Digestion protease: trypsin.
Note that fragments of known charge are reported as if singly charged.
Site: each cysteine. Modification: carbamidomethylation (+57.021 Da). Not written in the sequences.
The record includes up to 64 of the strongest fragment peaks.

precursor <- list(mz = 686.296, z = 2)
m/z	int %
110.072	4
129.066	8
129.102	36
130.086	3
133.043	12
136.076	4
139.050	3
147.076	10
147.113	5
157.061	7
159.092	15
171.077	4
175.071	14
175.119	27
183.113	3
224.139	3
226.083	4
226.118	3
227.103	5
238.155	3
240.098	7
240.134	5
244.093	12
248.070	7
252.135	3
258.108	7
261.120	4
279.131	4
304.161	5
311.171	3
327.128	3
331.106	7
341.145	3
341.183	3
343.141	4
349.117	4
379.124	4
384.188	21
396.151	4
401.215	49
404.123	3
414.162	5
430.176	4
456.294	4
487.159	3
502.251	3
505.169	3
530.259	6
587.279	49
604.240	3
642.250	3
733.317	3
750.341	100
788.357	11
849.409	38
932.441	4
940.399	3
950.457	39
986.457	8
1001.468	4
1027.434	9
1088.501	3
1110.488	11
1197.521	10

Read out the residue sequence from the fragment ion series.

A precursor at m/z 686.296 with charge 2+ means a neutral mass of 1370.577 Da.

The y ladder begins at 19.018 (water plus a proton) and is read from the C-terminus:
y1 175.119: +156.101 = R
y2 304.161: +129.042 = E
y3 401.215: +97.054 = P
y4 530.259: +129.044 = E
y5 587.279: +57.020 = G
y6 750.341: +163.062 = Y
y7 849.409: +99.068 = V
y8 950.457: +101.048 = T
y9 1110.488: +160.031 = C(+57.02)
y10 1197.521: +87.033 = S
From the last y ion to the whole peptide (MH+): 174.06 = maybe S + S

From these steps alone: [gap 174.06]SCTVYGEPER.

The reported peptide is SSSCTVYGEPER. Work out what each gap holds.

SS accounts for the 174.06 gap (calc. 174.064).
Whole peptide: calculated 1370.577 Da, measured 1370.577.

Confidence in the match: 99%
Interpreted peaks:
y1: 175.119
y2: 304.161
y3: 401.215
y4: 530.259
y5: 587.279
y6: 750.341
y7: 849.409
y8: 950.457
y9: 1110.488
y10: 1197.521
b2: 175.071
y3-NH3: 384.188
y6-NH3: 733.317
y8-H2O: 932.441
b2-H2O: 157.061
b3-H2O: 244.093
b4-H2O: 404.123
b5-H2O: 505.169
b6-H2O: 604.240
a2: 147.076
int. EP: 227.103
int. SC: 248.070
int. SCT-H2O: 331.106
int. SCT: 349.117
imm C(cam): 133.043
imm Y: 136.076